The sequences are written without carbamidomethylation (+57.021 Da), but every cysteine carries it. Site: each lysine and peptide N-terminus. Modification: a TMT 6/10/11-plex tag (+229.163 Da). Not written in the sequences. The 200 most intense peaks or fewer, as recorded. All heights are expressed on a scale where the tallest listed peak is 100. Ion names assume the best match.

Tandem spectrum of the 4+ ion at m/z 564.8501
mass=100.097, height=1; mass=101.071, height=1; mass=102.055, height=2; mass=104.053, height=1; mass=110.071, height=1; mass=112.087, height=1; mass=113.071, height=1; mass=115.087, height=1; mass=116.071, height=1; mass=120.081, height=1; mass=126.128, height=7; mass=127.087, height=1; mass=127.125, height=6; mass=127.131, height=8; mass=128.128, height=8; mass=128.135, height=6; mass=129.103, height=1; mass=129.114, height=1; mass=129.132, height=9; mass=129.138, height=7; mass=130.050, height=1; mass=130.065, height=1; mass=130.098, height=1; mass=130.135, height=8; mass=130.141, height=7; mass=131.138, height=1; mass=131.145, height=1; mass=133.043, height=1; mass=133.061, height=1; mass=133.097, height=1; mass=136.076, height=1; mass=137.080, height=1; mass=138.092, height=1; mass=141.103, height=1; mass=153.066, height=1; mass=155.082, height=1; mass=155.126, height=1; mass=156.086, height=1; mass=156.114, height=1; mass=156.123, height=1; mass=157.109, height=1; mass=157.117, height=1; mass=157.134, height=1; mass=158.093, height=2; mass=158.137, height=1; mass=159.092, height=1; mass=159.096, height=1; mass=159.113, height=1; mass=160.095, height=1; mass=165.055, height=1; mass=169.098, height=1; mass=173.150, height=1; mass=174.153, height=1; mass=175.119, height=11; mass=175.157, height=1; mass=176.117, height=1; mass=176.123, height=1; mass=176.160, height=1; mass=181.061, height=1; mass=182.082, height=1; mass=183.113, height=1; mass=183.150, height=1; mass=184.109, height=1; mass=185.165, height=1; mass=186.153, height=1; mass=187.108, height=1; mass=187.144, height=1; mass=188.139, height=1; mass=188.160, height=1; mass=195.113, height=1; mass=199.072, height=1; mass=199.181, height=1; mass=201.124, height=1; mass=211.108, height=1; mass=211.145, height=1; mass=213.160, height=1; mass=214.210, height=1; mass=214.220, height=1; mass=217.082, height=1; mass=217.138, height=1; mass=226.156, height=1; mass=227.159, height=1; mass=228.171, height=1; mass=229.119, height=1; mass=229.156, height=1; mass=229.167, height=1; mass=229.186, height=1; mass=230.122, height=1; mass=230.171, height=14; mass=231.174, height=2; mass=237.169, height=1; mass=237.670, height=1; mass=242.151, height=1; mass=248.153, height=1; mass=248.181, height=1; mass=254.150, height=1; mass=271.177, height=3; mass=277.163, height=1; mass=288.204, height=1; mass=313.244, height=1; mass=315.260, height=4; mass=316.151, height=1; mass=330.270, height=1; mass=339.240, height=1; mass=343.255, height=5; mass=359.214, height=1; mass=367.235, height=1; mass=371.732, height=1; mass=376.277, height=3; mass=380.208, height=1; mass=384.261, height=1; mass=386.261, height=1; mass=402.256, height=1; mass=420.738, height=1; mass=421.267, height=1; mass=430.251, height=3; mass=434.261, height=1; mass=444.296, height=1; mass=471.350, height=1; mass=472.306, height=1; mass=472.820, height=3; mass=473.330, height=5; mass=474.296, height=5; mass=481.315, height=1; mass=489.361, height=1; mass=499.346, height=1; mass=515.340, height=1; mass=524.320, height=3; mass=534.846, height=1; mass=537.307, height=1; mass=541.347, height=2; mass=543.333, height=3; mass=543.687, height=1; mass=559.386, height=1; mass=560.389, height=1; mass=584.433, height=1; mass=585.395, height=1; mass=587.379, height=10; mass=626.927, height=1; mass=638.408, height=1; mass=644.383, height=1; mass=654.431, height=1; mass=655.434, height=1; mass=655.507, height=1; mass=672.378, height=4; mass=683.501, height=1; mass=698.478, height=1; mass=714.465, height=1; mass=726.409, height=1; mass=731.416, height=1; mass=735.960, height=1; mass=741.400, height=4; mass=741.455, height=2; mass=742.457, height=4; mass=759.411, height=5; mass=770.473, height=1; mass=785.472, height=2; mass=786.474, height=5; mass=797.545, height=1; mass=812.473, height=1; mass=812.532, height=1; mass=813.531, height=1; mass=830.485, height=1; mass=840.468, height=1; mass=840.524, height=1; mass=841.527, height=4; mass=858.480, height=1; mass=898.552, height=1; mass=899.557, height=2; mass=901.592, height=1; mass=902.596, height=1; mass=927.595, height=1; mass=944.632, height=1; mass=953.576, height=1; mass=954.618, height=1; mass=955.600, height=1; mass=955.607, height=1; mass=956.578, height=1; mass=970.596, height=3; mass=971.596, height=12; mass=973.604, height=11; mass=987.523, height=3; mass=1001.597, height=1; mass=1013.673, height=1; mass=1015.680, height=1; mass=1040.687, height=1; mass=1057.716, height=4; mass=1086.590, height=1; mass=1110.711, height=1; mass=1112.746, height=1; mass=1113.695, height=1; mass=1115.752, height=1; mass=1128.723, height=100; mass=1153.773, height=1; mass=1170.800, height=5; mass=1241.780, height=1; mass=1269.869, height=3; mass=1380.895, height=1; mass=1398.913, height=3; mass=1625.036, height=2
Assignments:
- 376.277: y(1)+ +K
- 473.330: y(2)+ +P
- 237.169: y(2)++
- 944.632: y(4)+ +KN
- 472.820: y(4)++
- 1057.716: y(5)+ +I
- 1170.800: y(6)+ +L
- 1269.869: y(7)+ +V
- 1398.913: y(8)+ +E
- 359.214: b(1)+ +E
- 430.251: b(2)+ +A
- 543.333: b(3)+ +L
- 672.378: b(4)+ +E
- 759.411: b(5)+ +S
- 858.480: b(6)+ +V
- 987.523: b(7)+ +E
- 1086.590: b(8)+ +V
- 1040.687: y(5)-NH3+
- 1153.773: y(6)-NH3+
- 626.927: y(7)-NH3++
- 1380.895: y(8)-H2O+
- 741.400: b(5)-H2O+
- 840.468: b(6)-H2O+
- 402.256: a(2)+
- 515.340: a(3)+
- 644.383: a(4)+
- 731.416: a(5)+
- 830.485: a(6)+
- 316.151: ESV internal
- 584.433: LIK internal
- 585.395: IKN internal
- 683.501: VLIK internal
- 698.478: LIKN internal
- 102.055: imm. E
- 230.171: intact tag
- 126.128: tag reporter
- 127.125: tag reporter
- 127.131: tag reporter
- 128.128: tag reporter
- 128.135: tag reporter
- 129.132: tag reporter
- 129.138: tag reporter
- 130.135: tag reporter
- 130.141: tag reporter
- 131.138: tag reporter
- 131.145: tag reporter
- 231.174: intact tag iso1
- 237.670: y(2)++ iso1
Likeliest peptide: EALESVEVLIKNPK
Reliability: confident
Elemental formula: C94[13C]12H181N20[15N]3O29 | Error: +0.2 ppm | Intensity explained: 37% | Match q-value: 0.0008 | Protein match: Cytoskeleton-associated protein 5 (CKAP5, Q14008) | Measured neutral mass: 2255.371 Da | Stretches of unproven order: K11-N12

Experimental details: The analysed material came from Homo sapiens. Recorded for this sample: strain: iPSC line with NKX2-1 GFP and SFTPC tdTomato reporters; material: iPSC-derived alveolar epithelial type 2 cells; genotype: doxycycline-inducible KRAS G12D in AAVS1; extract: whole proteome; tmt mix: doxycycline vs vehicle. Enzymatic digestion was performed using trypsin. Acquired on Q Exactive HF-X. The peak lists were processed by MaxQuant, which moves fragments of known charge to their 1+ m/z.